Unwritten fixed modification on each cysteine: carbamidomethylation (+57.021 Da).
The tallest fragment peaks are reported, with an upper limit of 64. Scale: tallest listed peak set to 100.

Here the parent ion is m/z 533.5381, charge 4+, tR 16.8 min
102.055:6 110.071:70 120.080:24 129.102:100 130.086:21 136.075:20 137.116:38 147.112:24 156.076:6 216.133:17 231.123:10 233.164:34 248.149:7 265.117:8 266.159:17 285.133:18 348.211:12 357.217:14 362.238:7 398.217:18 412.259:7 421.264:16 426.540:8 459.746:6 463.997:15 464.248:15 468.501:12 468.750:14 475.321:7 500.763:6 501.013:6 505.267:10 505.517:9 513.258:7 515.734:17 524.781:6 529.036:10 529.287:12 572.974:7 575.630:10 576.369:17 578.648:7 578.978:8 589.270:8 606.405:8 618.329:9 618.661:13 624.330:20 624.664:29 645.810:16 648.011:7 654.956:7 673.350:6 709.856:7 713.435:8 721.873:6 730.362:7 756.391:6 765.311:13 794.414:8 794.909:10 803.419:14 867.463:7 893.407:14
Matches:
#1 IFHKYSGREGDKHTLSKK [almost certain]
Formula: C95H151N29O27; Error: -4.7 ppm; Matched intensity: 70%; Taxon: Homo sapiens; Neutral mass: 2130.123 Da
Peak identities:
* 102.055 = immonium E
* 110.071 = immonium H
* 120.080 = immonium F
* 129.102 = y1-H2O
* 130.086 = y1-NH3
* 136.075 = immonium Y
* 147.112 = y1
* 216.133 = int SK
* 233.164 = a2
* 266.159 = int HK
* 285.133 = int FH
* 348.211 = y6-H2O 2+
* 357.217 = y6 2+
* 362.238 = y3
* 398.217 = b3
* 412.259 = y7-H2O 2+
* 421.264 = y7 2+
* 468.501 = y16 4+
* 468.750 = y16 4+ M+1
* 475.321 = y4
* 505.267 = y17 4+
* 505.517 = y17 4+ M+1
* 529.036 = p-H2O 4+
* 529.287 = p-NH3 4+
* 576.369 = y5
* 578.648 = y15 3+
* 578.978 = y15 3+ M+1
* 624.330 = y16 3+
* 624.664 = y16 3+ M+1
* 645.810 = b11 2+
* 673.350 = y17 3+
* 709.856 = b12 2+
* 794.414 = y14-H2O 2+
* 794.909 = y14-NH3 2+
* 803.419 = y14 2+
* 867.463 = y15 2+

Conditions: The sample was prepared from Homo sapiens. Recorded for this sample: material: cell lysate; method: SILAC, Q Exactive; silac pair: MCF-10A vs MCF-7. The technique used to fragment the peptides was HCD.